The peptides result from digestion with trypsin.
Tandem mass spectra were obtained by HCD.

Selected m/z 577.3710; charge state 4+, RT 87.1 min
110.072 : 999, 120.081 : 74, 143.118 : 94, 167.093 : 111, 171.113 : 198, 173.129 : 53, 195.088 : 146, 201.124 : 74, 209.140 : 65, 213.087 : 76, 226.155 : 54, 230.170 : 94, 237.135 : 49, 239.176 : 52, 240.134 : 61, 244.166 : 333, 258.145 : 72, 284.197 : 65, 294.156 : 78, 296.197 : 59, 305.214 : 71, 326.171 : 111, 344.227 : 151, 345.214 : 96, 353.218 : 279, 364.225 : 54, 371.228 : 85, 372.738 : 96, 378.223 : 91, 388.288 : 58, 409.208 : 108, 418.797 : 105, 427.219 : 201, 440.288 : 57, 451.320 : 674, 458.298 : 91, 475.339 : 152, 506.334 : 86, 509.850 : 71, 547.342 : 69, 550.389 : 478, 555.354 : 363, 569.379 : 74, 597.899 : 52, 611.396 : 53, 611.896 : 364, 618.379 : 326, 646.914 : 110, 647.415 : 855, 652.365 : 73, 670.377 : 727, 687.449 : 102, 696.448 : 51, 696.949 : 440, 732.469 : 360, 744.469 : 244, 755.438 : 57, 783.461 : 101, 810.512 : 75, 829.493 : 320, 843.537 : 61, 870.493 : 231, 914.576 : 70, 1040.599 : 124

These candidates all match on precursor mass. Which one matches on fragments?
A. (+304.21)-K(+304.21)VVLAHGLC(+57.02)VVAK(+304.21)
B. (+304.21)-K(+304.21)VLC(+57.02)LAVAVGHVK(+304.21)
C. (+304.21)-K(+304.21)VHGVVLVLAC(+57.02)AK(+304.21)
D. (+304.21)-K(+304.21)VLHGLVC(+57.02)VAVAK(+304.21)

Option: B; peptide: (+304.21)-K(+304.21)VLC(+57.02)LAVAVGHVK(+304.21). Matched b and y ion counts: 3 for A, 16 for B, 3 for C and 4 for D.

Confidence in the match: almost certain, 99%
Marked peaks:
- 110.07: imm(H)
- 143.12: internal-AV-CO
- 167.09: internal-GH-CO
- 171.11: internal-AV
- 195.09: internal-GH
- 209.14: internal-HV-CO
- 237.14: internal-HV
- 284.20: internal-LAV
- 294.16: internal-VGH
- 305.21: cleaved tag
- 344.23: y3^2+
- 364.23: y4-NH3^2+
- 372.74: y4^2+
- 418.80: b2^2+
- 451.32: y1
- 475.34: b3^2+
- 550.39: y2
- 555.35: b4^2+
- 611.90: b5^2+
- 647.42: b6^2+
- 687.45: y3
- 696.95: b7^2+
- 732.47: b8^2+
- 744.47: y4
- 810.51: b10^2+
- 843.54: y5
- 914.58: y6